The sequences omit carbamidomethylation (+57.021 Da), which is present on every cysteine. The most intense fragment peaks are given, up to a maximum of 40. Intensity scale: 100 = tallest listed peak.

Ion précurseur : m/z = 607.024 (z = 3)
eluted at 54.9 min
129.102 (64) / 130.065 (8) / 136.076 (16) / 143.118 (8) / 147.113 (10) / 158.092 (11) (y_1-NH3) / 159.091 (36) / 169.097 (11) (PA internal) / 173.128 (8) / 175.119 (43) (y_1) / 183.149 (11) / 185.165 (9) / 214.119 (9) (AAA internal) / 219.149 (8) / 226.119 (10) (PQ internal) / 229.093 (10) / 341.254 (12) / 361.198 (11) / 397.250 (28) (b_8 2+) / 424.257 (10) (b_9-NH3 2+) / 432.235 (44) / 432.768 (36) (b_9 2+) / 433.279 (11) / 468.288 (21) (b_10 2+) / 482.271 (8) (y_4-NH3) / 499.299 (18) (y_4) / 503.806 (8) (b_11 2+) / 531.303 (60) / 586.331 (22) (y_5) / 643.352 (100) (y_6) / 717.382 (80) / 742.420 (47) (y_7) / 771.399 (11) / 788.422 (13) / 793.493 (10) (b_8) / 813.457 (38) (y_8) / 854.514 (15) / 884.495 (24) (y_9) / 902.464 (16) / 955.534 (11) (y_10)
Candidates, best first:
* QKLPALAAAAAAVGSPQVR (high)
Chemical formula: C80H139N25O23
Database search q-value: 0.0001
Measured neutral mass: 1818.050 Da
Order not shown by the fragments: Q1-A8, P16-V18
Likely interfering peptide: KIVSDGNGM(ox)NAWVAWR/3 at m/z 607.30, with b_3 341.254; y_2 361.198; y_3 432.235; y_4 531.303; y_5 717.382; b_8 771.399; y_6 788.422; y_7 902.464

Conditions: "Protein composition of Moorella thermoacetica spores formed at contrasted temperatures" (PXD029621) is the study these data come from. Source species: Moorella thermoacetica ATCC 39073. Spores lysed by bead beating, proteins given a short SDS-PAGE migration and in-gel trypsin digestion; nanoLC C18 75-min gradient on a Q Exactive Plus, data-dependent HCD, label-free spectral counting. Recorded for this sample: strain: ATCC 39073; material: spores; treatment: sporulation at 55 °C; medium: meat liver agar; extract: total spore protein extract. Digested with trypsin. The mass spectrometer used was Exactive Plus, with HCD as the fragmentation method.